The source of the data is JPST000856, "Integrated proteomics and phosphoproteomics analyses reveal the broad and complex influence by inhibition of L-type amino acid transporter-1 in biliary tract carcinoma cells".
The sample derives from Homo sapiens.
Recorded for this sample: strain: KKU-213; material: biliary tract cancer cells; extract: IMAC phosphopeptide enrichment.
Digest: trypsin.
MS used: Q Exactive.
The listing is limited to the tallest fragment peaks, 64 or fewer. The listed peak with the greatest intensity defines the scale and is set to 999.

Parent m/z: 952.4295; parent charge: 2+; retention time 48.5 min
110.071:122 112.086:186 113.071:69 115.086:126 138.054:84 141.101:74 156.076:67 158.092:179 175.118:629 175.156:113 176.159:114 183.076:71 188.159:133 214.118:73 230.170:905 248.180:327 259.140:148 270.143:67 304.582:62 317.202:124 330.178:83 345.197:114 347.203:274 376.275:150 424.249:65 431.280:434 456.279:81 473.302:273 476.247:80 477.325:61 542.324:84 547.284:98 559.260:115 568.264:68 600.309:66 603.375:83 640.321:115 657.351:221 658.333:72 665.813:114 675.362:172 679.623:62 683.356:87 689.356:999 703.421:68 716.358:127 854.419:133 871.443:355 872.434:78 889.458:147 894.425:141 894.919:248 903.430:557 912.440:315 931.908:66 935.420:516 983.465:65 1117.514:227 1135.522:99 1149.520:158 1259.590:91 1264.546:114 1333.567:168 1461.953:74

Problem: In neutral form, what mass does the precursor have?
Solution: 1902.844 Da, found by subtracting 1.00728 from the m/z and multiplying the difference by 2.

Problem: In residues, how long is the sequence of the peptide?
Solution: Length: 15 residues.

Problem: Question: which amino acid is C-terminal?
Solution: Arginine (R).

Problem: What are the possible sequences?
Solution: [TMT6plex]-SRS[Phospho]DVDMDAAAEATR, probability 99%

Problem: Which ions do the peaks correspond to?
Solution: y1 (175.118); y3 (347.203); y4 (476.247); y5 (547.284); y7 (689.356); y9 (935.420); y11 (1149.520); y12 (1264.546); b1 (317.202); b2 (473.302); y1-NH3 (158.092); y2-NH3 (259.140); y3-NH3 (330.178); y6-H2O (600.309); y13-H3PO4 (1333.567); b2-NH3 (456.279); b3-H3PO4 (542.324); b4-H3PO4 (657.351); b6-H3PO4 (871.443); b8-H3PO4 (1117.514); b8-H3PO4++ (559.260); b10-H3PO4 (1259.590); b11-H3PO4++ (665.813); precursor-H3PO4++ (903.430); int. AAA (214.118); imm(R-NH3) (112.086); cleaved tag (230.170)

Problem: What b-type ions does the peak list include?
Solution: b1 and b2.